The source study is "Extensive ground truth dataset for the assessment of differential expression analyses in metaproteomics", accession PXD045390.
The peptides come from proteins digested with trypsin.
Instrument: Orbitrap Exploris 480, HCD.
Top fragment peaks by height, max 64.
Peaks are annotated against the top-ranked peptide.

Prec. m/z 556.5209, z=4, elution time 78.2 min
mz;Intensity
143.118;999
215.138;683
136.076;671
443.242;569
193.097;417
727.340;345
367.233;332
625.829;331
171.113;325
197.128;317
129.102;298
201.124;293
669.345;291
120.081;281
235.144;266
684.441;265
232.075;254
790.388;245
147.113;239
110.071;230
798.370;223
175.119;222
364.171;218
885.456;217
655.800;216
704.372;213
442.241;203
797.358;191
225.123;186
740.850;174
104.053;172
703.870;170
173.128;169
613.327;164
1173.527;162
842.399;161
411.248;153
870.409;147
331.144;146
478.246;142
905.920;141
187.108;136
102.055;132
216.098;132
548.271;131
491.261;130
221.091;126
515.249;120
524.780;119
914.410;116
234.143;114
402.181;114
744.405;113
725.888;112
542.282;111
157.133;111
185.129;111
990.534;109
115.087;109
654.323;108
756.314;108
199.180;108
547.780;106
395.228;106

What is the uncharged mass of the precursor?
Multiplying (m/z − 1.00728) by 4 gives a neutral mass of 2222.054 Da.

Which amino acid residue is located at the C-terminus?
Arginine, i.e. R.

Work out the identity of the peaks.
175.119 y1
411.248 y3
542.282 y4
613.327 y5
914.410 y8
1173.527 y11
655.800 y12 2+
740.850 y14 2+
790.388 y15 2+
870.409 y16 2+
905.920 y17 2+
225.123 b2-H2O
395.228 b4-H2O
102.055 a1
215.138 a2
331.144 internal AC(cam)V
402.181 internal GIAC(cam)
104.053 imm. M
110.071 imm. H

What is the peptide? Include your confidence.
1. ELGIAC(cam)VAVHSTADADAMHVR (prob. 99%)